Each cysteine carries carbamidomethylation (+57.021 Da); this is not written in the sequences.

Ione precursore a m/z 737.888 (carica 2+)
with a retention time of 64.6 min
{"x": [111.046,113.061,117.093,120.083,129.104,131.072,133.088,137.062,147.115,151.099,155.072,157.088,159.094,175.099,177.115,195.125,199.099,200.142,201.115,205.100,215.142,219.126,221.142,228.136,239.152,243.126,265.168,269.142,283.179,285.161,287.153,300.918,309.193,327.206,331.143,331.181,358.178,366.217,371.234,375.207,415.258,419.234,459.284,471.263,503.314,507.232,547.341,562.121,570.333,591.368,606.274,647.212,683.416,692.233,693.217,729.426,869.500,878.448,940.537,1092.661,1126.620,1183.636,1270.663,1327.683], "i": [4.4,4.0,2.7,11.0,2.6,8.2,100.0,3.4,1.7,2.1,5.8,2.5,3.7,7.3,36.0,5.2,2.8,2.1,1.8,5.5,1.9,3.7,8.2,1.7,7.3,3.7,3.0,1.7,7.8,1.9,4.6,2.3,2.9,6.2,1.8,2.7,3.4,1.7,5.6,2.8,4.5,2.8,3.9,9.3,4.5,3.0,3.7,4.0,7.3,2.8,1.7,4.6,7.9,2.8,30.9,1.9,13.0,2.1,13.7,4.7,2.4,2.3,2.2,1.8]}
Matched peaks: 147.115 y(1) +K; 358.178 y(4) +D[Dehydrated]GG; 471.263 y(5) +L; 570.333 y(6) +V; 683.416 y(7) +L; 869.500 y(8) +W; 940.537 y(9) +A; 1126.620 y(10) +W; 1183.636 y(11) +G; 1270.663 y(12) +S; 1327.683 y(13) +G; 205.100 b(2) +FG; 606.274 b(6); 129.104 y(1)-H2O; 331.143 b(4)-H2O; 120.083 imm(F); 159.094 imm(W)
Peptide matches:
* FGSGWAWLVLD[Dehydrated]GGK [0.85]
* another sequence or form [0.15]
Measured neutral mass: 1473.761 Da

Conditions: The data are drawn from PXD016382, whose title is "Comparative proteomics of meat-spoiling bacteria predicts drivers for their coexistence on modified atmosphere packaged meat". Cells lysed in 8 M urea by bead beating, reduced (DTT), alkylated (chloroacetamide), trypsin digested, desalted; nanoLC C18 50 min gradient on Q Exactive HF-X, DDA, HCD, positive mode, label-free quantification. Recorded for this sample: material: bacterial cells; medium: meat simulation medium; time: exponential growth phase. The protein sample was treated with trypsin for digestion. Instrument: Q Exactive HF-X; fragmentation: HCD.